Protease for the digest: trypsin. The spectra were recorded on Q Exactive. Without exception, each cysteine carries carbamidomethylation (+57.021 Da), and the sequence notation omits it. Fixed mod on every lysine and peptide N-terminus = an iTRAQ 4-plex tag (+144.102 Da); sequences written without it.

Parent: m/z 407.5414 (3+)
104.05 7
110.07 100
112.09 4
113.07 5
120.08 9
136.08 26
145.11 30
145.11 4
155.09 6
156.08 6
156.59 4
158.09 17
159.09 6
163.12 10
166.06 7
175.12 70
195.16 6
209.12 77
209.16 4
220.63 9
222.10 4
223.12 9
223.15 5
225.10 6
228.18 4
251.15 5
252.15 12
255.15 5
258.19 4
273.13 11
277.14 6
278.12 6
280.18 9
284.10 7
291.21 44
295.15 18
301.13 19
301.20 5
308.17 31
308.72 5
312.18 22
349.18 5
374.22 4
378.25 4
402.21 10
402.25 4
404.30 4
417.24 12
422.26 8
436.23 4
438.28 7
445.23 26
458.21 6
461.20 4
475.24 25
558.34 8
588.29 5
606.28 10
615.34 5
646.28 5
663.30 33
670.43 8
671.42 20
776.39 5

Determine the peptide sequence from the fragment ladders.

Precursor: m/z 407.5414; charge: 3+; neutral mass: 1219.602 Da.

y series, C-terminal end first, starting from the mass of water plus a proton (19.018):
y1 175.12: +156.10 = R
y2 312.18: +137.06 = H
y3 475.24: +163.06 = Y
y4 606.28: +131.04 = M
y5 663.30: +57.02 = G
y6 776.39: +113.09 = L/I
Subtracting the last y ion from MH+: 444.22 = possibly H + Y, or N + W, after taking off the terminal +144.10 (order not shown)

b series read N-terminus first; origin at a proton (1.007):
b1 308.17: +307.16 = Y with the terminal +144.10
b2 445.23: +137.06 = H
b4 615.34: +170.11 = possibly A + V, or G + L/I (order not shown)

The matching peptide is YHLGMYHR; 1219.604 Da is its calculated mass. Telling L from I takes more than these masses.

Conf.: near certain
Interpreted peaks:
ion	m/z
y1+	175.12
y2+	312.18
y2++	156.59
y3+	475.24
y4+	606.28
y5+	663.30
y6+	776.39
b1+	308.17
b2+	445.23
b2++	223.12
b4+	615.34
y1-NH3+	158.09
y2-NH3+	295.15
y3-NH3+	458.21
y5-NH3+	646.28
a1+	280.18
a2+	417.24
internal HL-CO	223.15
internal HL	251.15
internal YH-CO	273.13
internal YH	301.13
imm. M	104.05
imm. H	110.07
imm. R-NH3	112.09
imm. Y	136.08
intact tag	145.11